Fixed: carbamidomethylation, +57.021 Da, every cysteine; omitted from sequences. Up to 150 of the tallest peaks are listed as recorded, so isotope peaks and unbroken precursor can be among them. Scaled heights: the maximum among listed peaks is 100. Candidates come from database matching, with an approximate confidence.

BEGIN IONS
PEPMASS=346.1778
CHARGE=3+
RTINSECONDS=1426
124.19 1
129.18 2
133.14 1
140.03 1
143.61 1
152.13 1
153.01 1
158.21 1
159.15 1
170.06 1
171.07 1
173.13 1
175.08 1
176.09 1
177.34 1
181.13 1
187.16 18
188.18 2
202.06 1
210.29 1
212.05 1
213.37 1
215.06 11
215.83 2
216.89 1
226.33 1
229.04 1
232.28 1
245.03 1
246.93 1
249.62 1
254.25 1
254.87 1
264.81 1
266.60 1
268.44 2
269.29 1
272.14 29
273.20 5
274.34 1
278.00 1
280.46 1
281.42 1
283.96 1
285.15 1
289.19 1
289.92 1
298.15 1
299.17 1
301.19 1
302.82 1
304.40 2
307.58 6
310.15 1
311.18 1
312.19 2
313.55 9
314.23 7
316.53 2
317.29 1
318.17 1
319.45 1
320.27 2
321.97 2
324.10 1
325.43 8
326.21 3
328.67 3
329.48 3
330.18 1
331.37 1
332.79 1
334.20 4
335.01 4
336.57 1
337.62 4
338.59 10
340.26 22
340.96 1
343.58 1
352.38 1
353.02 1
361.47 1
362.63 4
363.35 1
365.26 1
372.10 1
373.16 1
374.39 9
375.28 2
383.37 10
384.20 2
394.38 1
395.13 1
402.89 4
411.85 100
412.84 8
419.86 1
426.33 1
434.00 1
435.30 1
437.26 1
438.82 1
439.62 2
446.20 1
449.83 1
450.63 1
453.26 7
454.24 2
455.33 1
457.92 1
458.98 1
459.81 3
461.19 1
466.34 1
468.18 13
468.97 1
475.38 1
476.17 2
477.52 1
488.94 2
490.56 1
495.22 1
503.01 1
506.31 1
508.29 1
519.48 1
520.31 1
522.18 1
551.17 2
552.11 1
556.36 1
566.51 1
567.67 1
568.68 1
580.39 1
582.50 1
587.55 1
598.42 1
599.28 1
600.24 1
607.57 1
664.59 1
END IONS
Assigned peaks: 272.14: y(2) +PR | 411.85: y(7)++ | 468.18: y(8)++ +L | 215.06: b(2) +TL | 383.37: b(7)++ | 362.63: y(7)-H3PO4++ | 334.20: b(7)-H3PO4++ | 374.39: b(7)-H2O++ | 187.16: a(2) or b(4)++ | 313.55: precursor-H3PO4+++ | 340.26: precursor-H2O+++
Likeliest peptide: TLTGPKS[Phospho]PR
Confidence: high, 99%
Calculated mass: 1035.5114 Da | Bonds covered: 3 of 8 | Protein's organism: Mus musculus | Precursor neutral mass: 1035.512 Da

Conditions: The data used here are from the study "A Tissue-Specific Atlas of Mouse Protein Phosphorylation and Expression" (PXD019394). Sampled organism(s): Mus musculus. Experimental condition: run type: fraction series; material: testis; extract: phosphopeptides, SCX-IMAC enrichment; fraction: 10. For digestion, trypsin was used. Which instrument and fragmentation? LTQ Orbitrap and CID. The fragment scans are low resolution (about ±0.5 m/z).